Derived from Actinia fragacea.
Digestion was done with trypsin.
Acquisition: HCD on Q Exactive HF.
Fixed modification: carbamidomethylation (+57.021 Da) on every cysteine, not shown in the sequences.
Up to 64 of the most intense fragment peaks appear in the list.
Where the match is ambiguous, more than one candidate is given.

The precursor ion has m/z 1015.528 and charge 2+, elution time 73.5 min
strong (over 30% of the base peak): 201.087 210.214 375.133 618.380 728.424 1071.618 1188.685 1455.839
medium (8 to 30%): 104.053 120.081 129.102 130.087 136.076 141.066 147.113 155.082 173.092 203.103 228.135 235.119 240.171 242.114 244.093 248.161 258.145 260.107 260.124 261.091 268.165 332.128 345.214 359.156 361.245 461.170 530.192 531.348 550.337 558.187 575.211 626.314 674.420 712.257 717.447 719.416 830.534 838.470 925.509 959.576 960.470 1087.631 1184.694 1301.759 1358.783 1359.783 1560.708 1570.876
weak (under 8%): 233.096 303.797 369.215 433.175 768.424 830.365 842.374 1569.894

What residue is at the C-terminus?
Lysine (K).

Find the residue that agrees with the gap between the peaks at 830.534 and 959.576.
The match is glutamate (E): gap 129.042, residue mass 129.043.

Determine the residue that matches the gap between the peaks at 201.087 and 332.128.
A difference of 131.041 is observed; it matches methionine (M), residue mass 131.040.

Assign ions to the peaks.
147.113 is y1; 248.161 is y2; 361.245 is y3; 531.348 is y5; 618.380 is y6; 717.447 is y7; 830.534 is y8; 959.576 is y9; 1087.631 is y10; 1188.685 is y11; 1301.759 is y12; 1358.783 is y13; 1455.839 is y14; 728.424 is y14++; 1569.894 is y15; 201.087 is b2; 332.128 is b3; 461.170 is b4; 575.211 is b5; 842.374 is b8; 129.102 is y1-H2O; 130.087 is y1-NH3; 719.416 is y14-H2O++; 558.187 is b5-NH3; 712.257 is b7-NH3; 173.092 is a2; 433.175 is a4; 155.082 is internal PG; 233.096 is internal EM-CO; 244.093 is internal EN; 258.145 is internal SGI; 261.091 is internal EM; 268.165 is internal PGI; 359.156 is internal TQE; 369.215 is internal PGIT; 375.133 is internal MEN; 626.314 is internal PGITQE; 104.053 is Imm-M; 1359.783 is y13 M+1

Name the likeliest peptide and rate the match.
AEMENPGITQEIVSGILTK
Probability correct: 99%